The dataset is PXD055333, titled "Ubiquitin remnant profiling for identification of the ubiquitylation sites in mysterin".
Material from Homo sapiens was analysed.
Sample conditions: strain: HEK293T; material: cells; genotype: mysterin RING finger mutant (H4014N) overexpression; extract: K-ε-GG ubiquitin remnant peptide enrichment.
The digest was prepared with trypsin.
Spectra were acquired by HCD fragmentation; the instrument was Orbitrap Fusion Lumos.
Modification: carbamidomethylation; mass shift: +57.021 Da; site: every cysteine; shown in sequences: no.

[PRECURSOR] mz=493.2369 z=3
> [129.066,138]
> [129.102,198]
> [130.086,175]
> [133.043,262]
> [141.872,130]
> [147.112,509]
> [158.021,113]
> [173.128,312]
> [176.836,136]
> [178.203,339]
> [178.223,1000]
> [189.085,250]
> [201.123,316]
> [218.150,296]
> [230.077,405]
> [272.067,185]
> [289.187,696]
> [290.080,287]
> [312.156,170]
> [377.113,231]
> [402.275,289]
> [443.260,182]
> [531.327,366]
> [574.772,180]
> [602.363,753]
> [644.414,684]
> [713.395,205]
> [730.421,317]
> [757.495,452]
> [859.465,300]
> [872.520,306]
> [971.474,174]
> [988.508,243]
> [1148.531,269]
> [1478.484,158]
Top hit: LSECEEQAK(+114.04)AAK (prob. 99%)
Modified residues: a diglycine remnant of ubiquitin on K9; Formula: C59H100N18O24S; Monoisotopic mass: 1476.6879 Da; Precursor error: +0.7 ppm; Backbone bonds with an ion: 10 of 11; From protein: Staphylococcal nuclease domain-containing protein 1 (SND1, Q7KZF4); Protein positions: 149-160; Taxon: Homo sapiens; Measured neutral mass: 1476.689 Da
What each peak is:
129.102,y_1-H2O
130.086,y_1-NH3
133.043,immonium C(cam)
147.112,y_1
173.128,a_2
201.123,b_2
218.150,y_2
289.187,y_3
290.080,int EC
312.156,b_3-H2O
377.113,int SEC
531.327,y_4
574.772,y_9^2
602.363,y_5
713.395,y_6-NH3
730.421,y_6
859.465,y_7
971.474,y_8-NH3
988.508,y_8
1148.531,y_9